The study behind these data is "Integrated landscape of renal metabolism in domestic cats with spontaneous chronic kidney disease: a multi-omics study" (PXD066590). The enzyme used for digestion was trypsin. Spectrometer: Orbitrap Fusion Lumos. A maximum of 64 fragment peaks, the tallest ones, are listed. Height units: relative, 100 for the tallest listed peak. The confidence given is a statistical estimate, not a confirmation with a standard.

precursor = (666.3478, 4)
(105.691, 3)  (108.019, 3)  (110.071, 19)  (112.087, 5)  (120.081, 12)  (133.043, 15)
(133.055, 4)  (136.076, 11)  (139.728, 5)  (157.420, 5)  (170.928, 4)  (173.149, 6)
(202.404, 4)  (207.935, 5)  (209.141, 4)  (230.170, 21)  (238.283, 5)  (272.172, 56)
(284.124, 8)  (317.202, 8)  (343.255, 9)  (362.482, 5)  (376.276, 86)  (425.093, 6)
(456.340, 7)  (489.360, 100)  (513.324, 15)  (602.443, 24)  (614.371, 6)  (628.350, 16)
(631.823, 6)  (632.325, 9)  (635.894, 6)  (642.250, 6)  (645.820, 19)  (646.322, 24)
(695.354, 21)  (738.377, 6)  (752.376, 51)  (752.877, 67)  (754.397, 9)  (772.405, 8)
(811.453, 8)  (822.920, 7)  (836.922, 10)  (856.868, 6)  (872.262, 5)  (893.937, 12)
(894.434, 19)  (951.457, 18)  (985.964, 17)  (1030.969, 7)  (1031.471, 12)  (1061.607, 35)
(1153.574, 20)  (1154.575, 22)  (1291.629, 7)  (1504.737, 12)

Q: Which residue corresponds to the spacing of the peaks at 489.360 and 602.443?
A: The gap comes to 113.083. The residue that fits is leucine or isoleucine (L/I), residue mass 113.084.

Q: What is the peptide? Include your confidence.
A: (tmt)-SPVN(deam)GSYFAHVNPADGGC(cam)LLK(tmt) [99%]

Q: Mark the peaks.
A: imm. H 110.07, imm. F 120.08, imm. C(cam) 133.04, imm. Y 136.08, cleaved tag 230.17, PAD internal 284.12, b1 317.20, y1 376.28, y2 489.36, b3 513.32, y3 602.44, b4 628.35, b10^2+ 645.82, b10^2+ isotope 646.32, b11^2+ 695.35, b12^2+ 752.38, b12^2+ isotope 752.88, b6-18 754.40, b6 772.41, b15^2+ 893.94, b15^2+ isotope 894.43, b18^2+ 1030.97, b18^2+ isotope 1031.47, b9 1153.57, b9 isotope 1154.58

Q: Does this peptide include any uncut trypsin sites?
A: Missed cleavages: none.